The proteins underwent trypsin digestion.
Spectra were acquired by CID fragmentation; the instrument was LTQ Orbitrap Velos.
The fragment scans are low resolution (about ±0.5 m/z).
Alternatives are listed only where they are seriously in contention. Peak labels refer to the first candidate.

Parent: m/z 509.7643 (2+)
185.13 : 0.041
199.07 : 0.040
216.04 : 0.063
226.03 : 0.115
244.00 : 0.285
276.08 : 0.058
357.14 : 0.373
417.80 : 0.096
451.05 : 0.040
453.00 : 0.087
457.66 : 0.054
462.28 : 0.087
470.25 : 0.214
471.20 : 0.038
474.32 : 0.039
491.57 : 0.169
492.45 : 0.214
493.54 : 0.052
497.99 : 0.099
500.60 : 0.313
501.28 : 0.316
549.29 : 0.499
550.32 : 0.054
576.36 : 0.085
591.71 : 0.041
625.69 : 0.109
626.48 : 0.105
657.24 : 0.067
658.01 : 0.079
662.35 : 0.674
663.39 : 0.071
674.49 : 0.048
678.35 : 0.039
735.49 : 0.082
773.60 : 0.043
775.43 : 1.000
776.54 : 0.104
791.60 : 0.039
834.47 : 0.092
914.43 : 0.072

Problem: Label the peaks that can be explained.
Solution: 276.08: y2 | 462.28: y3 | 549.29: y4 | 662.35: y5 | 775.43: y6 | 453.00: y7(2+) | 244.00: b2 | 357.14: b3 | 470.25: b4 | 226.03: b2-H2O | 216.04: a2 | 500.60: parent-H2O(2+) | 471.20: b4 isotope | 550.32: y4 isotope | 663.39: y5 isotope | 776.54: y6 isotope

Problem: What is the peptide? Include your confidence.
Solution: NELLSWEK [high]

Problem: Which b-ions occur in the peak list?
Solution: b2, b3 and b4.

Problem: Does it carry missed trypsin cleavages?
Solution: There are none.